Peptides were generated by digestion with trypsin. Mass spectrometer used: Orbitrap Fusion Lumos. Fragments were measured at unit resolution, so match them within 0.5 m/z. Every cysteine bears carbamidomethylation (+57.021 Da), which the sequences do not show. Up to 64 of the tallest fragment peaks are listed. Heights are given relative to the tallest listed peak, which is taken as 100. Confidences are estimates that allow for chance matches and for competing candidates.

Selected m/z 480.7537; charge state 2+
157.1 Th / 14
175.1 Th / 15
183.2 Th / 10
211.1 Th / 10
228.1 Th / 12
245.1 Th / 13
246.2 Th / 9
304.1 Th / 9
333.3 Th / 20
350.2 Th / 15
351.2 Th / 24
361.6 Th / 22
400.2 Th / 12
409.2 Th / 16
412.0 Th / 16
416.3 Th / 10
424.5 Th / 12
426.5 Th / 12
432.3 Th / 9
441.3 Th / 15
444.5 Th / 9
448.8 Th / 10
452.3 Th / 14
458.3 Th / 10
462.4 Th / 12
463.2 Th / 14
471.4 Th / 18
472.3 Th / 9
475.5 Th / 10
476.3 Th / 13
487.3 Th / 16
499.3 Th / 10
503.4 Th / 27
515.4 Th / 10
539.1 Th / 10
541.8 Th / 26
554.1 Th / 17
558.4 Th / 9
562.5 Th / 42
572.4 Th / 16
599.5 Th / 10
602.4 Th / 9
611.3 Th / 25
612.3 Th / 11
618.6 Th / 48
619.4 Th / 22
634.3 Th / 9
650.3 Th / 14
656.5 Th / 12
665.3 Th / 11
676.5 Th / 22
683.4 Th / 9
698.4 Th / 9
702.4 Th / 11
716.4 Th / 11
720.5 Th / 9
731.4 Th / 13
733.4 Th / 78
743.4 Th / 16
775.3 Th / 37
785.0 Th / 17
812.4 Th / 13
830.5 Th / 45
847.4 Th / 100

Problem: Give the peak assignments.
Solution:
* 246.2 = y2 +VK
* 333.3 = y3 +S
* 503.4 = y5 +GI
* 618.6 = y6 +D
* 733.4 = y7 +D
* 847.4 = y8 +N
* 228.1 = b2 +LN
* 716.4 = y7-NH3
* 830.5 = y8-NH3
* 211.1 = b2-NH3
* 441.3 = b4-NH3
* 611.3 = b6-NH3
* 612.3 = b6-NH3 M+1

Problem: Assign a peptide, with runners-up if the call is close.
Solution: LNDDGISVK [99%]

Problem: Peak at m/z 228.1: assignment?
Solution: The annotation at m/z 228.1 is b2, which stands for the first 2 residues (LN), charge 1+.

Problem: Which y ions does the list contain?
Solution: y2, y3, y5, y6, y7 and y8.

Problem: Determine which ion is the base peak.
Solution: m/z 847.4 is labelled y8, which refers to the last 8 residues (NDDGISVK), charge 1+.